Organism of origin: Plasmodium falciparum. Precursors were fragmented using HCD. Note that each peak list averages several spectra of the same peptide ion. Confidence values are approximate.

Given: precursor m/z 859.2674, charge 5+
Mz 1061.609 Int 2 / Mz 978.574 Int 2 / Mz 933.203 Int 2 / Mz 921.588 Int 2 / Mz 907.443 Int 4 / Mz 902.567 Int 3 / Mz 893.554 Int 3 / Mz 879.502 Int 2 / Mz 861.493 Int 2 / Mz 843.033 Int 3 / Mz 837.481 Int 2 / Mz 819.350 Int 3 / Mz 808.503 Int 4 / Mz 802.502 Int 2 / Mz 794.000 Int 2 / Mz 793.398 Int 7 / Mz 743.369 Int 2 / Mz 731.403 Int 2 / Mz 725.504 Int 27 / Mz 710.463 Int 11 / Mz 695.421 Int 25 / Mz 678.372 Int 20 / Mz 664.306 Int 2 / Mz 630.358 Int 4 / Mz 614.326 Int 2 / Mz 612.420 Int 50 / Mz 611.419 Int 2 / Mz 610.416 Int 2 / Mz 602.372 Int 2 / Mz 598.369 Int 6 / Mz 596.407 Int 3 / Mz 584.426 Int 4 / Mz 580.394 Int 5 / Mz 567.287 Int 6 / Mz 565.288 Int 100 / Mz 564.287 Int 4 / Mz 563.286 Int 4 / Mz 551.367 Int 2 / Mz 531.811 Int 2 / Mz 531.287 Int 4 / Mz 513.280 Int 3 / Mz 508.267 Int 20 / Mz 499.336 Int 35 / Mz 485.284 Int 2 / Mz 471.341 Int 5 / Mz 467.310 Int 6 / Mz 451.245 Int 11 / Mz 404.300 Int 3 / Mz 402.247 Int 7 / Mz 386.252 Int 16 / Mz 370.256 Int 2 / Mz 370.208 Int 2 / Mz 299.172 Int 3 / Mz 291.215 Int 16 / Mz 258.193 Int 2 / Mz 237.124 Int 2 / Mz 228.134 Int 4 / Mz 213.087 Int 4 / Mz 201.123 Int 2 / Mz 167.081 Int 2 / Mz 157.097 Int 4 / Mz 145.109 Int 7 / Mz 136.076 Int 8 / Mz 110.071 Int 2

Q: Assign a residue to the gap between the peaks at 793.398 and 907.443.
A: The peaks are 114.045 apart, matching asparagine (N) with residue mass 114.043.

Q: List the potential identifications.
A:
1. (itraq4)-IQILLPPK(itraq4)IDPSVTMMTVEEK(itraq4)PDITYNDIGGC(cam)K(itraq4), 99%

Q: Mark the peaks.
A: y1 (291.215), y2 (451.245), y3 (508.267), y4 (565.288), y5 (678.372), y6 (793.398), y7 (907.443), b1 (258.193), b2 (386.252), b3 (499.336), b4 (612.420), b5 (725.504), b8(2+) (596.407), b10(2+) (710.463), b12(2+) (802.502), b14(2+) (902.567), b13-18(2+) (843.033), b14-18(2+) (893.554), a3 (471.341), a4 (584.426), int VT (201.123), int DP (213.087), int IGG (228.134), int PK(itraq4) (370.256), int EK(itraq4) (402.247), int PPK(itraq4) (467.310), int K(itraq4)PD (485.284), int EEK(itraq4)-18 (513.280), int EEK(itraq4) (531.287), int LPPK(itraq4) (580.394), int PK(itraq4)ID (598.369), int EK(itraq4)PD (614.326), int VEEK(itraq4) (630.358), int PPK(itraq4)ID (695.421), imm. Y (136.076), whole tag (145.109)

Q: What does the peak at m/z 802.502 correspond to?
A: That peak, m/z 802.502, is b12(2+): the first 12 residues (IQILLPPKIDPS), charge 2+.